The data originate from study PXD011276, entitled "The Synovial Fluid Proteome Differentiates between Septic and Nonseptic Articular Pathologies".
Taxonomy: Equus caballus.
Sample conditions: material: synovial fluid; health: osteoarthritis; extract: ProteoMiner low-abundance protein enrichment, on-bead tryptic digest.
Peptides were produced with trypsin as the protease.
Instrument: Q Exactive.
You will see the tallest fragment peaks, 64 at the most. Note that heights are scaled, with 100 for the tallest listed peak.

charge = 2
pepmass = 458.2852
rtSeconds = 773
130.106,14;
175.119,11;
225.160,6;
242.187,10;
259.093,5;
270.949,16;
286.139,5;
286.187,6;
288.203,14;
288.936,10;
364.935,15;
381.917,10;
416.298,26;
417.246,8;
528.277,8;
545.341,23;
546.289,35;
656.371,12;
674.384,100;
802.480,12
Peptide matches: {"LKEEIRK": "more likely than not"}
Annotated peaks: 416.298 = y3 +IRK | 545.341 = y4 +E | 674.384 = y5 +E | 802.480 = y6 +K | 242.187 = b2 +LK | 286.187 = y2-NH3 | 656.371 = y5-H2O | 225.160 = b2-NH3 | 259.093 = EE internal | 528.277 = EEIR internal